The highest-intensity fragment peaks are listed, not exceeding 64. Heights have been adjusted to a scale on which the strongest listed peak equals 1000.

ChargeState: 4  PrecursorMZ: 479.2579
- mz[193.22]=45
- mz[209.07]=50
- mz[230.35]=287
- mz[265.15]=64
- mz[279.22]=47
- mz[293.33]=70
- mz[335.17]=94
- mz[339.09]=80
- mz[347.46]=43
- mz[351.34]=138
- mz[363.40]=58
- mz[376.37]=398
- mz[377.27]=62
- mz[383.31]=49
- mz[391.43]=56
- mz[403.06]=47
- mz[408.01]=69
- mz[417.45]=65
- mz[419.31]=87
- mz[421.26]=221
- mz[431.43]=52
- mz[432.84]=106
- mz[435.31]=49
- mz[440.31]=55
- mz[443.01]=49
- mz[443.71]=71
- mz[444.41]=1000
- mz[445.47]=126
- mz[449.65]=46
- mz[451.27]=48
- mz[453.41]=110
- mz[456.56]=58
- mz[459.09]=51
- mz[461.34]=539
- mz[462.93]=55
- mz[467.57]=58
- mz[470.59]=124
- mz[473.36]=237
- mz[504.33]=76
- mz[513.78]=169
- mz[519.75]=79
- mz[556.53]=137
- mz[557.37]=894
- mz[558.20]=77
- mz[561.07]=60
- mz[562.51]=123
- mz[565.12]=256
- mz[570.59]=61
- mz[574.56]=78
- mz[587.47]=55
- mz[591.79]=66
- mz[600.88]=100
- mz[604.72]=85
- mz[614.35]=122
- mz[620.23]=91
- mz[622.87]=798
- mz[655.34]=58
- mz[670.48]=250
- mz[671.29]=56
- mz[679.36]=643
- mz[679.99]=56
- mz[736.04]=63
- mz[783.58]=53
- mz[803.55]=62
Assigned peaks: 376.37 -> y1 +K[TMT6plex], 351.34 -> y4^2+ +TGE[Cation:Ca], 622.87 -> y9^2+, 679.36 -> y10^2+ +L, 736.04 -> y11^2+ +I, 444.41 -> b2 +[TMT6plex]-DV, 557.37 -> b3 +I, 670.48 -> b4 +L, 556.53 -> y8-18^2+, 377.27 -> y1 M+1, 445.47 -> b2 M+1, 558.20 -> b3 M+1, 671.29 -> b4 M+1
ID: [TMT6plex]-DVILDDLSLTGEK[TMT6plex] and a calcium ion in place of two protons (+37.947 Da), position not fixed by the fragments [fairly high, 90%]
Protein match: Dysferlin (Dysf, Q9ESD7)
Protein positions: 1832-1844
Species: Mus musculus

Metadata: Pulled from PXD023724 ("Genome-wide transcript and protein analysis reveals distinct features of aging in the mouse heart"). Source species: Mus musculus. The sample: strain: Diversity Outbred; material: heart; mixed in run: 10 mice of ages 6, 12 and 18 months, both sexes. The protease here was trypsin. These are CID spectra acquired on Orbitrap Fusion. Fragment m/z values are accurate only to about 0.5.